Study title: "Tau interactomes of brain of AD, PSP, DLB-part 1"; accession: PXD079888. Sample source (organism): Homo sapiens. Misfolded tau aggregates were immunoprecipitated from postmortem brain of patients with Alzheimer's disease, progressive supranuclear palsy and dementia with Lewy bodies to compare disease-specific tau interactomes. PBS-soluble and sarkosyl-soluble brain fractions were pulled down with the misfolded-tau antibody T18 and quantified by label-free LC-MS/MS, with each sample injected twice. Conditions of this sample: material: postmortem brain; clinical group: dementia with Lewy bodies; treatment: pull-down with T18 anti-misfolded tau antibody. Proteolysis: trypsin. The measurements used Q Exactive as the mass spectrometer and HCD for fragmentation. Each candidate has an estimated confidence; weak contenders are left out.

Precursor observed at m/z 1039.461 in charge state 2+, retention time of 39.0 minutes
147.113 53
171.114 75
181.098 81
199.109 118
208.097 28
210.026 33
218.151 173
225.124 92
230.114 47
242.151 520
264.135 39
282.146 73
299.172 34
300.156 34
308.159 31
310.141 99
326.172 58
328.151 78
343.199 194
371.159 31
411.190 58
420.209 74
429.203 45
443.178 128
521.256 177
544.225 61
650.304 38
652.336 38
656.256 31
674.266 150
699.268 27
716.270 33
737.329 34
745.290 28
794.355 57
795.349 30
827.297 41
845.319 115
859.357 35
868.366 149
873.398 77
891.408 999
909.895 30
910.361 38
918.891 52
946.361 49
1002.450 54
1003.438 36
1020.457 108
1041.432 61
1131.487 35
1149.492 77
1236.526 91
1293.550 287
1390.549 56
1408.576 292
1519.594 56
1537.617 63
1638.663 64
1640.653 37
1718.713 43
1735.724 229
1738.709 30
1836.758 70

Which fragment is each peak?
y1 = 147.113; y2 = 218.151; y4 = 420.209; y5 = 521.256; y6 = 650.304; y7 = 737.329; y8 = 794.355; y9 = 891.408; y10 = 1020.457; y11 = 1149.492; y12 = 1236.526; y13 = 1293.550; y14 = 1408.576; y15 = 1537.617; y16 = 1638.663; y17 = 1735.724; y17++ = 868.366; y18 = 1836.758; y18++ = 918.891; b2 = 242.151; b3 = 343.199; y9-H2O = 873.398; y10-H2O = 1002.450; y10-NH3 = 1003.438; y11-H2O = 1131.487; y14-H2O = 1390.549; y15-H2O = 1519.594; y17-NH3 = 1718.713; y17-H2O++ = 859.357; b2-NH3 = 225.124; b3-NH3 = 326.172; b6-H2O = 652.336; b10-NH3 = 1041.432; int(TP-CO) = 171.114; int(TP-H2O) = 181.098; int(TP) = 199.109; int(QT) = 230.114; int(TPT-H2O) = 282.146; int(TPT) = 300.156; int(PTE-H2O) = 310.141; int(PTE) = 328.151; int(EPGS) = 371.159; int(PTED) = 443.178

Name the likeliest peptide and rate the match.
1) LQTPTEDGSEEPGSETSDAK (prob. 99%)

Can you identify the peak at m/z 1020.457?
That's y10 at m/z 1020.457, in other words the last 10 residues (EPGSETSDAK), charge 1+.

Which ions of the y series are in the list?
y1, y2, y4, y5, y6, y7, y8, y9, y10, y11, y12, y13, y14, y15, y16, y17 and y18.

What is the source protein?
Microtubule-associated protein tau (MAPT, P10636), residues 48 to 67.

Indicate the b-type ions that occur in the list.
b2 and b3.